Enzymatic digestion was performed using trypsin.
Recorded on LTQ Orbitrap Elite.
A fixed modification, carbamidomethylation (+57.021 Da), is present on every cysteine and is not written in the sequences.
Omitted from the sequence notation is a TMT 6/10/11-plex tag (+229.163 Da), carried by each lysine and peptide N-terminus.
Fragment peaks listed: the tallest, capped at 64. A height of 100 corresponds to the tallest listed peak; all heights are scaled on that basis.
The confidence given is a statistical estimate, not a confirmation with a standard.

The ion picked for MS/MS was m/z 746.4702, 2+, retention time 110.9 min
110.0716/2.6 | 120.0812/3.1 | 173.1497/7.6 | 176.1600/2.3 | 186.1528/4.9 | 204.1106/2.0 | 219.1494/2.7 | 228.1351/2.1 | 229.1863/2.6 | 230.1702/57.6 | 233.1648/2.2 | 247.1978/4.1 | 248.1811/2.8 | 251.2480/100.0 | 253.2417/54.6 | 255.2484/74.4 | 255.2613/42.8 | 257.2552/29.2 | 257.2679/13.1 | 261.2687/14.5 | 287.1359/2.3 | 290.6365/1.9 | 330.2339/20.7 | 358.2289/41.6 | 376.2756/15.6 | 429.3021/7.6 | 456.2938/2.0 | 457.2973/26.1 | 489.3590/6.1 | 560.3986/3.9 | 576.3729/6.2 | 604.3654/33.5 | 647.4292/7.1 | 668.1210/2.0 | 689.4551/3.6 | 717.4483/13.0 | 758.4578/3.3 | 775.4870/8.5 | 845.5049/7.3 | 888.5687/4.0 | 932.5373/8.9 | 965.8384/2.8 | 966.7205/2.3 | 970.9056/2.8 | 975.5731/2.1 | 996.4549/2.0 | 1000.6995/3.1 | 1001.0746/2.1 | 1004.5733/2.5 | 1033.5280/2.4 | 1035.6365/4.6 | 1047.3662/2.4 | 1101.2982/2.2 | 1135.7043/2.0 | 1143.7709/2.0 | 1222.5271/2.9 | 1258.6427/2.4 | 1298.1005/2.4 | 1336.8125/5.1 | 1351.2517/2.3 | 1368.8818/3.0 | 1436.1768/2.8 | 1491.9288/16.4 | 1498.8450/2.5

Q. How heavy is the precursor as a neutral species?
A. 1490.926 Da, the result of (m/z minus 1.00728) times 2.

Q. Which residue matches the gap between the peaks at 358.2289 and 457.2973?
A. A difference of 99.0684 is observed; it matches valine (V), residue mass 99.0684.

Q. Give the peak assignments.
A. immonium F at 120.0812, intact tag at 230.1702, QSA internal at 287.1359, a1 at 330.2339, b1 at 358.2289, y1 at 376.2756, a2 at 429.3021, b2 at 457.2973, y2 at 489.3590, y3 at 560.3986, a3 at 576.3729, b3 at 604.3654, y4 at 647.4292, a4 at 689.4551, b4 at 717.4483, y5-17 at 758.4578, y5 at 775.4870, b5 at 845.5049, y6 at 888.5687, b6 at 932.5373, y7 at 1035.6365, p at 1491.9288

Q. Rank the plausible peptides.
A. QVFIQSAIK (99%)

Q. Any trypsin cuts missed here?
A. No missed sites.